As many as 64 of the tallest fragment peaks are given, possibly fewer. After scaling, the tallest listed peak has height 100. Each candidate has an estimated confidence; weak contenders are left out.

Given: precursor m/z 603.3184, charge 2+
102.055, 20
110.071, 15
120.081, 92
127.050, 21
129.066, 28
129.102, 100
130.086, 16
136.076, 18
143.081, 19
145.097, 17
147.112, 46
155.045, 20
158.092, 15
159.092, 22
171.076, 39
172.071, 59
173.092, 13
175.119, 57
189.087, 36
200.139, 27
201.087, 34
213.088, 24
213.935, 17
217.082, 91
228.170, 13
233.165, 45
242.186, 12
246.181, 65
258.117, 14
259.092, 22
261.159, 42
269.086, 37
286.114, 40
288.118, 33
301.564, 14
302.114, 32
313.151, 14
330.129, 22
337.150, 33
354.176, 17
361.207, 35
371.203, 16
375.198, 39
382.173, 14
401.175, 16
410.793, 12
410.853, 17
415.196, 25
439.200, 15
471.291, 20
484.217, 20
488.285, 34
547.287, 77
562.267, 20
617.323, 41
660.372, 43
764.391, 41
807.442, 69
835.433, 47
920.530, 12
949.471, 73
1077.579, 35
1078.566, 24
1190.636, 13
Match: GNNLFIWDVK
Estimated probability: 99%
Not ruled out: none close
Formula: C57H84N14O15 | Backbone bonds with an ion: 8 of 9 | Observed mass: 1204.622 Da
Annotation:
m/z 147.112: y1
m/z 246.181: y2
m/z 361.207: y3
m/z 547.287: y4
m/z 660.372: y5
m/z 807.442: y6
m/z 920.530: y7
m/z 172.071: b2
m/z 286.114: b3
m/z 129.102: y1-H2O
m/z 130.086: y1-NH3
m/z 228.170: y2-H2O
m/z 155.045: b2-NH3
m/z 269.086: b3-NH3
m/z 382.173: b4-NH3
m/z 258.117: a3
m/z 415.196: internal IWD
m/z 562.267: internal FIWD
m/z 120.081: Imm-F
m/z 159.092: Imm-W
Likely also present: TDAAEELKNAFELAER, charge 3, m/z 602.97; its peaks: y1 175.119, b2 217.082, b3 288.118, y3 375.198, y4 488.285, y5 617.323, y6 764.391, y7 835.433, y8 949.471

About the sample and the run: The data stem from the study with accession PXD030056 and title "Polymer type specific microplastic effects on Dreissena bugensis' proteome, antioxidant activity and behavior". Taxon: Dreissena rostriformis bugensis. Digestive gland lysed in urea/thiourea/CHAPS buffer, sonicated, reduced, alkylated and trypsin-digested in solution; nano-LC on PepMap C18 (50 cm) with 170 min gradient; Q Exactive HF-X data-dependent acquisition, top 15. Sample details: material: digestive gland. Proteins were proteolysed with trypsin. Tandem mass spectra were obtained on Q Exactive HF-X.